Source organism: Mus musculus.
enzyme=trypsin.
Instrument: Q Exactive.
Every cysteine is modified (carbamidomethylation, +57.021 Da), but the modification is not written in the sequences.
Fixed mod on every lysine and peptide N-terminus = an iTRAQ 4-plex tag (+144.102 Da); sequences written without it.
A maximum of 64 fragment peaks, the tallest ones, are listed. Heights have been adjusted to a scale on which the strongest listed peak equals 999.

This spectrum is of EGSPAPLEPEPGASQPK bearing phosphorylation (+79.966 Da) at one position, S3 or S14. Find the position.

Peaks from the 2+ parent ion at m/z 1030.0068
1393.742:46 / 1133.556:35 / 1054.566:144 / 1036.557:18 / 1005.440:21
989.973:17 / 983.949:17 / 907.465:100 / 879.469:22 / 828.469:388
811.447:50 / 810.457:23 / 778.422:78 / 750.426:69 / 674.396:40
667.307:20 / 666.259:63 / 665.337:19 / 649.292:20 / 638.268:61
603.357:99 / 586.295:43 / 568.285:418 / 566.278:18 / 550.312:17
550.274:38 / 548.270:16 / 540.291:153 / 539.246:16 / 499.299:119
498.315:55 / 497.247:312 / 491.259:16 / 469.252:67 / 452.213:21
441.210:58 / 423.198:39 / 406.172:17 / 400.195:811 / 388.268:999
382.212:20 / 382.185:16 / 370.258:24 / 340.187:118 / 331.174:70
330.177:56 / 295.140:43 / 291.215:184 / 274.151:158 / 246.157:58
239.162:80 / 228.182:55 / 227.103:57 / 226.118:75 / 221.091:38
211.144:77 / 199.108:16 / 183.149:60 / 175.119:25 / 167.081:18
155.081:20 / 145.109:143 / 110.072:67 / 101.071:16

y4 at 603.357, y7 at 828.469 and y9 at 1054.566 will fit S3 but will not fit S14. The peptide is EGS[Phospho]PAPLEPEPGASQPK, with the modification on S3.

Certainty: high, 99%
Peak labels: 291.215 -> y1, 388.268 -> y2, 603.357 -> y4, 674.396 -> y5, 828.469 -> y7, 1054.566 -> y9, 1393.742 -> y12, 274.151 -> b1, 331.174 -> b2, 666.259 -> b5, 1005.440 -> b8, 370.258 -> y2-H2O, 498.315 -> y3-H2O, 499.299 -> y3-NH3, 810.457 -> y7-H2O, 811.447 -> y7-NH3, 1036.557 -> y9-H2O, 400.195 -> b3-H3PO4, 497.247 -> b4-H3PO4, 568.285 -> b5-H3PO4, 665.337 -> b6-H3PO4, 778.422 -> b7-H3PO4, 907.465 -> b8-H3PO4, 1133.556 -> b10-H3PO4, 246.157 -> a1, 638.268 -> a5, 155.081 -> internal-PG, 183.149 -> internal-PL-CO, 199.108 -> internal-EP-CO, 211.144 -> internal-PL, 226.118 -> internal-QP, 227.103 -> internal-EP, 340.187 -> internal-PLE, 441.210 -> internal-PGASQ, 452.213 -> internal-PEPGA, 539.246 -> internal-PEPGAS, 566.278 -> internal-PLEPE, 101.071 -> Imm-Q, 145.109 -> intact tag